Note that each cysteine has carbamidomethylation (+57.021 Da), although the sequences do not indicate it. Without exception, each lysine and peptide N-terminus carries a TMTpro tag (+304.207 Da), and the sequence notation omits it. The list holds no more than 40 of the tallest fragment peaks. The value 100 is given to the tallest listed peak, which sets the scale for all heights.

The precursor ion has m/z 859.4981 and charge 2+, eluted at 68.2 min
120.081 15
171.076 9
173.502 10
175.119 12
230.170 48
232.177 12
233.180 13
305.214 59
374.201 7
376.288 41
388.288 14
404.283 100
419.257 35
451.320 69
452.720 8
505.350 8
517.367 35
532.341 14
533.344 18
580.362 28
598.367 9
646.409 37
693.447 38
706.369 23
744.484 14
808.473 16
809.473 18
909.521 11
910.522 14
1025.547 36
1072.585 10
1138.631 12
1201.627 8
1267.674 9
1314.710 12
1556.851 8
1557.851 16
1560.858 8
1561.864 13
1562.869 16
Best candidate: VIEYTDLEK, 0.99
Mods: only the fixed ones; Precursor mass error: +1.3 ppm; Backbone bonds with an ion: 8 of 8; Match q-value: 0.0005; Source protein: ATP-binding cassette subfamily C member 4 (Abcc4, F1M3J4); Observed mass: 1716.982 Da; Order not fixed by the main ion series: none
Peak assignments:
cleaved tag: 305.21
a1: 376.29
b1: 404.28
y1: 451.32
b2: 517.37
y2: 580.36
b3: 646.41
y3: 693.45
y4: 808.47
b4: 809.47
y5: 909.52
b5: 910.52
b6: 1025.55
y6: 1072.59
b7: 1138.63
y7: 1201.63
b8: 1267.67
y8: 1314.71

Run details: Derived from Rattus norvegicus. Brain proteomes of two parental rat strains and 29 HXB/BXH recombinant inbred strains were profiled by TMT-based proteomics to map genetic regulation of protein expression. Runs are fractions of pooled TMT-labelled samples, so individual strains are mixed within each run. Sample conditions: material: whole brain. The protein sample was treated with trypsin for digestion. Mass spectrometer Orbitrap Fusion, fragmentation HCD.